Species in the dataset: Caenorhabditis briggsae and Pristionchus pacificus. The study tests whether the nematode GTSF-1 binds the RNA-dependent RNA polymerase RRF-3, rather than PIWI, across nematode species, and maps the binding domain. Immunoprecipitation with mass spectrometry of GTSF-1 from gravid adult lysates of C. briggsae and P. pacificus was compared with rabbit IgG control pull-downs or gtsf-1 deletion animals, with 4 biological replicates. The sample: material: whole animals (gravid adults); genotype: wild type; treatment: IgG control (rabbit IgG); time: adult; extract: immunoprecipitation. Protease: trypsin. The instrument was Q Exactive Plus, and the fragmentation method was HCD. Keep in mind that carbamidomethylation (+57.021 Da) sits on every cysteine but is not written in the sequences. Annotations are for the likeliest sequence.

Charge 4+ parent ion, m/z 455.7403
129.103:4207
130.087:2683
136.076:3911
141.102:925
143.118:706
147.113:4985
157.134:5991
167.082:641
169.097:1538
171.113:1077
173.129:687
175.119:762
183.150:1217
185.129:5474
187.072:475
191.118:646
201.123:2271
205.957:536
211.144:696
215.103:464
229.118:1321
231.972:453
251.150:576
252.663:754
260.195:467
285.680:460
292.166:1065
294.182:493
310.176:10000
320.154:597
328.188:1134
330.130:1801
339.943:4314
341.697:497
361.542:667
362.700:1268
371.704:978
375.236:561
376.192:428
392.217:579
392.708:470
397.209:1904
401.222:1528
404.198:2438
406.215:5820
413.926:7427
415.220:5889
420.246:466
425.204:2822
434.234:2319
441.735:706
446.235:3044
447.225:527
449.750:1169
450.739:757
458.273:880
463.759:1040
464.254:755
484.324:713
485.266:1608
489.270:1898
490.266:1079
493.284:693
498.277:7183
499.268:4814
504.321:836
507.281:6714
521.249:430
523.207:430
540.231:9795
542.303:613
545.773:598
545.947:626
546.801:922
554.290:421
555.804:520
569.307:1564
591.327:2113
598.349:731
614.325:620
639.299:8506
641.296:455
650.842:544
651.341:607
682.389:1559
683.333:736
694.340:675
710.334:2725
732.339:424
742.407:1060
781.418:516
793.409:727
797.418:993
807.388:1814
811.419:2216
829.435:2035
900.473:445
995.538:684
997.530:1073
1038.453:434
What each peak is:
  310.176 y2
  540.231 y4
  639.299 y5
  498.277 b10-H2O++
  507.281 b10++
  157.134 a2
  185.129 b2
  147.113 y1
  129.103 y1-H2O
  136.076 imm Y
  425.204 y3
  710.334 y6
  130.087 y1-NH3
  404.198 y7++
  591.327 b12++
  807.388 y7
  330.130 int VDD
  485.266 int PLHH
  169.097 int AP
  183.150 int PL-CO
  171.113 int LG
  292.166 y2-H2O
  463.759 b9++
  141.102 int AP-CO
  546.801 b11-H2O++
  598.349 int PLHHL
  143.118 int LG-CO
  211.144 int PL
  995.538 b10-H2O
  545.947 y15+++
  320.154 y5++
  251.150 int LH
  555.804 b11++
  420.246 b8++
  215.103 int VD
  523.207 y4-NH3
Likeliest peptide: IAPLHHLGSSPAVDDYK - high, 99%
Modified residues: none; Chemical formula: C82H126N22O25; Precursor error: +3.1 ppm; Intensity explained: 55%; Bond coverage: 10 of 16; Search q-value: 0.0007; Protein: Uncharacterized protein (WBGene00098367, A0A2A6C6W1); Location: 1652-1668; Precursor neutral mass: 1818.932 Da; Residues the ladder does not order: I1-A2, P3-G8